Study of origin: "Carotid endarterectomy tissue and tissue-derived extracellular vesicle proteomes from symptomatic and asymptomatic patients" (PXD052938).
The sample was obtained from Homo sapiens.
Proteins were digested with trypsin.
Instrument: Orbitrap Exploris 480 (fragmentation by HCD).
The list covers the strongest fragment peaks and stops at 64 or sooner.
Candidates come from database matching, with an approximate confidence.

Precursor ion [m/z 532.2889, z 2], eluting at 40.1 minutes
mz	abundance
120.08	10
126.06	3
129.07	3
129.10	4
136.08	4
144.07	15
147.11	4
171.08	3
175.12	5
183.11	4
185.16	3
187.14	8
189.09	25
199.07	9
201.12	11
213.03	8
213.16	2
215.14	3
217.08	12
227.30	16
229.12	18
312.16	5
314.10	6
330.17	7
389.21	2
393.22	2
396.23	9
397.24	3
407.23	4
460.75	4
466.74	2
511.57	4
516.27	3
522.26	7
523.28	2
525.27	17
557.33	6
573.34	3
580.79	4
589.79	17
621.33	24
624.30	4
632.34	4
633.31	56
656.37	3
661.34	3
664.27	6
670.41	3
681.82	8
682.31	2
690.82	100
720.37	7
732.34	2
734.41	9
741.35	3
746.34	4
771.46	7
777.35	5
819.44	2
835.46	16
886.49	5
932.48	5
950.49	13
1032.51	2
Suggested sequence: IDTIVDM(ox)IK
Estimated probability: 99%
Mods: oxidation on M7 | Molecular formula: C46H82N10O16S | Calculated monoisotopic mass: 1062.5631 Da | Matched intensity: 27% | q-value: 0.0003 | Source protein: Collagen alpha-1(VI) chain (COL6A1, P12109) | Protein positions: 232-240 | Taxon: Homo sapiens
Explained peaks:
129.10  y1-H2O
147.11  y1
201.12  a2
229.12  b2
312.16  b3-H2O
330.17  b3
407.23  y3
466.74  y8-H2O^2
522.26  y4
523.28  parent-H2O^2
557.33  y5-CH4SO
621.33  y5
670.41  y6-CH4SO
734.41  y6
771.46  y7-CH4SO
835.46  y7
886.49  y8-CH4SO
932.48  y8-H2O
950.49  y8